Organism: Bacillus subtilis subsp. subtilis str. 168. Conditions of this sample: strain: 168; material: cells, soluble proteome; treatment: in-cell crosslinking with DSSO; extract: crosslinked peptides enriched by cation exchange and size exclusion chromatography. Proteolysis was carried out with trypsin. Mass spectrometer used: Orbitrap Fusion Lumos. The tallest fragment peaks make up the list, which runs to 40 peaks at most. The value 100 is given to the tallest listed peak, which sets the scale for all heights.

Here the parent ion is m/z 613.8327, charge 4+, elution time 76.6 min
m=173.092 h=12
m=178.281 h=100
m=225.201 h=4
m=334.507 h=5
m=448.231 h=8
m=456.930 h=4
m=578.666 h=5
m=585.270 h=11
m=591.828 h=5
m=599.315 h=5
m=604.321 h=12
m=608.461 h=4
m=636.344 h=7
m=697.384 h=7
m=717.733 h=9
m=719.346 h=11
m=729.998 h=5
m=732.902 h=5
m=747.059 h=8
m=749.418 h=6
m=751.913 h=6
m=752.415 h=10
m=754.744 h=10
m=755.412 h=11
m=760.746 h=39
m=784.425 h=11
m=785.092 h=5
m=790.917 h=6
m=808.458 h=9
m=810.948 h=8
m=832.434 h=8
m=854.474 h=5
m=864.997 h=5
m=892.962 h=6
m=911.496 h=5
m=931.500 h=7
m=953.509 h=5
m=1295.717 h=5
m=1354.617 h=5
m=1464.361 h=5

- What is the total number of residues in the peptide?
  It has 22 residues.

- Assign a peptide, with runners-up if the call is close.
  TAEGDHLLIALHHLVIDGVSWR (confidence 99%)

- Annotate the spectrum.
  y3	448.231
y5	604.321
y6	719.346
y7	832.434
y8	931.500
y13++	751.913
y14++	808.458
y15++	864.997
y19+++	717.733
y20+++	760.746
y21+++	784.425
b2	173.092
b12++	636.344
b15++	810.948
b16+++	578.666
b18++	953.509

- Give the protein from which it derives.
  Plipastatin synthase subunit A (ppsA, P39845), residues 2218 to 2239.

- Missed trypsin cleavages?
  The peptide contains none.